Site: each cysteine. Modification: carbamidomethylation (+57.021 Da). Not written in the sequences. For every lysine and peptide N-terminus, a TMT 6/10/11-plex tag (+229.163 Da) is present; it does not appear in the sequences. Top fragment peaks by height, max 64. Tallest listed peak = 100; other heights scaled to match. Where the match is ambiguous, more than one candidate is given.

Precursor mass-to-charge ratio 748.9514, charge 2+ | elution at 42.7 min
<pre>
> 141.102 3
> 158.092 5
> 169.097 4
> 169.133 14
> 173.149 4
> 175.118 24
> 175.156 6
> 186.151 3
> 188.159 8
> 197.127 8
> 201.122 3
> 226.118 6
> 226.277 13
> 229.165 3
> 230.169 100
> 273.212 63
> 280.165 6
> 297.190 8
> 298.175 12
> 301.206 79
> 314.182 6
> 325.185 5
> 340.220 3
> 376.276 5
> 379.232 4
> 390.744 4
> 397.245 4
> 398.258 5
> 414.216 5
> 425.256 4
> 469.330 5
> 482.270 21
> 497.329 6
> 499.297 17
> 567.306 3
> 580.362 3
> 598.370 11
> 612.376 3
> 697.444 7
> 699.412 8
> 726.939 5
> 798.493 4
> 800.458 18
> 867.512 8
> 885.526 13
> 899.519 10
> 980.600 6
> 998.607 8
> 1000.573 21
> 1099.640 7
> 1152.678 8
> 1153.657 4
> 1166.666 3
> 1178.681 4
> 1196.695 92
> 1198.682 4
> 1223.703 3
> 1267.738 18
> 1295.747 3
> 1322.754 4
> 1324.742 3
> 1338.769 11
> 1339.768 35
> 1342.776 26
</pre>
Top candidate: APVTVTSLPAGVR [almost certain, 99%]
Modifications: only the fixed ones
Calculated mass: 1495.8925 Da
Precursor mass error: -2.9 ppm
Share of listed intensity explained: 76%
Bond coverage: 10 of 12
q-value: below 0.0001
Species: Homo sapiens
Neutral mass: 1495.888 Da
Residues whose order the peaks leave open: P9-G11
Ion assignments:
| m/z | ion |
|---|---|
| 175.118 | y1 |
| 499.297 | y5 |
| 612.376 | y6 |
| 699.412 | y7 |
| 800.458 | y8 |
| 899.519 | y9 |
| 1000.573 | y10 |
| 1099.640 | y11 |
| 1196.695 | y12 |
| 301.206 | b1 |
| 398.258 | b2 |
| 497.329 | b3 |
| 598.370 | b4 |
| 697.444 | b5 |
| 798.493 | b6 |
| 885.526 | b7 |
| 998.607 | b8 |
| 1223.703 | b11 |
| 158.092 | y1-NH3 |
| 314.182 | y3-NH3 |
| 482.270 | y5-NH3 |
| 1178.681 | y12-H2O |
| 580.362 | b4-H2O |
| 867.512 | b7-H2O |
| 980.600 | b8-H2O |
| 273.212 | a1 |
| 469.330 | a3 |
| 141.102 | internal PA-CO |
| 169.097 | internal PA |
| 169.133 | internal PV-CO |
| 197.127 | internal PV |
| 201.122 | internal VT |
| 226.118 | internal PAG |
| 280.165 | internal PVT-H2O |
| 298.175 | internal PVT |
| 325.185 | internal PAGV |
| 397.245 | internal PVTV |
| 230.169 | cleaved tag |

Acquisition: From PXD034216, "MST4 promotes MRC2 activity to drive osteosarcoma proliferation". Organism(s): Homo sapiens. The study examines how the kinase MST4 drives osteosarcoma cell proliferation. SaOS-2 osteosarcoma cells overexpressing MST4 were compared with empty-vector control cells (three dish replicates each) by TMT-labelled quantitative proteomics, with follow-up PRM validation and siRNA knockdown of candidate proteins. Sample conditions: strain: SaOS-2; material: osteosarcoma cells; tmt mix: MST4 overexpression and empty vector control, three replicates each. Peptides were generated by digestion with trypsin. The instrument was Orbitrap Fusion, and the fragmentation method was HCD.